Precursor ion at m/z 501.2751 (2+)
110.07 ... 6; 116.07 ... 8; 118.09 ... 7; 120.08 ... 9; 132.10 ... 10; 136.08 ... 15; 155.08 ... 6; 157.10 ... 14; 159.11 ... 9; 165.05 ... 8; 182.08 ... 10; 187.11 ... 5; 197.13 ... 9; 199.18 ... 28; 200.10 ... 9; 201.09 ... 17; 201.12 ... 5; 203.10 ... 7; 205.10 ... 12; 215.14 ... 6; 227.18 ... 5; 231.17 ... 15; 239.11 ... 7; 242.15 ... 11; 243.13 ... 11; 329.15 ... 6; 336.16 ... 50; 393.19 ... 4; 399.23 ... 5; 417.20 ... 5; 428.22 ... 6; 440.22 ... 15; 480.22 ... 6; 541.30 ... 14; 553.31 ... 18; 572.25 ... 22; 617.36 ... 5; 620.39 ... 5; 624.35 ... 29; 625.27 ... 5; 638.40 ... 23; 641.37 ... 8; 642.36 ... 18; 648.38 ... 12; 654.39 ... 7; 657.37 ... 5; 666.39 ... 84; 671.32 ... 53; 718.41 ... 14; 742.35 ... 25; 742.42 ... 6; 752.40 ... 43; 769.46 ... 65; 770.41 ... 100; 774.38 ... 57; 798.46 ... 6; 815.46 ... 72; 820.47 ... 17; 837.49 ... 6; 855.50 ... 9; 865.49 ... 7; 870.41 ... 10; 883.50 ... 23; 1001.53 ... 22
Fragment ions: {"182.08": "y1", "336.16": "y3", "243.13": "b2", "399.23": "b3", "553.31": "b5", "666.39": "b6", "820.47": "b8", "648.38": "b6-H2O", "215.14": "a2", "638.40": "a6", "136.08": "immonium Y"}
Plausible peptides:
1. EIRGPLPGY, probability 99%
Monoisotopic mass: 1000.5342 Da; Backbone bonds with an ion: 5 of 8; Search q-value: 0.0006

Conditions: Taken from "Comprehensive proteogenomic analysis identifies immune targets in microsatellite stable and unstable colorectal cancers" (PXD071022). The sample is from Homo sapiens. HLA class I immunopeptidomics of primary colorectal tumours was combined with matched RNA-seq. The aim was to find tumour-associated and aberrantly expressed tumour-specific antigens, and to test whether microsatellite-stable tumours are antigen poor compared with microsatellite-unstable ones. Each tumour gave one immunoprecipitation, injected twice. Sample conditions: material: primary tumor tissue (colon); clinical group: colorectal adenocarcinoma; extract: HLA class I peptides (W6/32 immunoprecipitation). The peptides under study were measured in the absence of a protease digestion step. Instrument used: Orbitrap Ascend.